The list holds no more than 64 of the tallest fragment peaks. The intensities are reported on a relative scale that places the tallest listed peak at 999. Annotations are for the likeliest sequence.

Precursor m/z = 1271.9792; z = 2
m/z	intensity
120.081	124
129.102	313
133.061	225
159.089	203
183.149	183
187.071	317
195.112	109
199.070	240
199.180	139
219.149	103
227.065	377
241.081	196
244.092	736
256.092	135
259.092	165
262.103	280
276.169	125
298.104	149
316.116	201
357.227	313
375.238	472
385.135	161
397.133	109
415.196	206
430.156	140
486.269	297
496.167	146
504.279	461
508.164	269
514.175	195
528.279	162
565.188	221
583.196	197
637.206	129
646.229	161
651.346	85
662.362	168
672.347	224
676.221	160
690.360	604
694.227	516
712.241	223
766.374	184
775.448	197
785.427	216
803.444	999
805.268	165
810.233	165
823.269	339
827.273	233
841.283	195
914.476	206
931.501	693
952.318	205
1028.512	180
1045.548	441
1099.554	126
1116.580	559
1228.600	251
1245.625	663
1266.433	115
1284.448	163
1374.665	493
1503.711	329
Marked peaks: 133.061 [y1] | 262.103 [y2] | 276.169 [b2] | 375.238 [b3] | 504.279 [b4] | 690.360 [b5] | 803.444 [b6] | 931.501 [b7] | 1045.548 [b8] | 1116.580 [b9] | 1245.625 [b10] | 1374.665 [b11] | 1503.711 [b12] | 244.092 [y2-H2O] | 430.156 [y4-H2O] | 646.229 [y6-H3PO4] | 357.227 [b3-H2O] | 486.269 [b4-H2O] | 672.347 [b5-H2O] | 785.427 [b6-H2O] | 914.476 [b7-NH3] | 1028.512 [b8-NH3] | 1099.554 [b9-NH3] | 1228.600 [b10-NH3] | 662.362 [a5] | 775.448 [a6] | 187.071 [int. EG] | 241.081 [int. EE-H2O] | 259.092 [int. EE] | 298.104 [int. EGE-H2O] | 316.116 [int. EGE] | 415.196 [int. VEW] | 528.279 [int. VEWL] | 120.081 [imm. F]
Candidate: KFVEWLQNAEEES[+79.9663]ES[+79.9663]EGEEN
Confidence in the match: almost certain, 99%
Modified residues: phosphorylation on S13 and phosphorylation on S15 | Matched intensity: 65% | Bond coverage: 13 of 19 | Source protein: eIF5-mimic protein 1 (BZW2, Q9Y6E2) | Protein positions: 400-419 | Species: Homo sapiens | Observed mass: 2541.944 Da | Order taken from the database: K1-F2, S13-E18

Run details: Sample origin: Homo sapiens. Sample conditions: material: cancer cell line. The sample was digested using trypsin. For these measurements the instrument was Q Exactive Plus.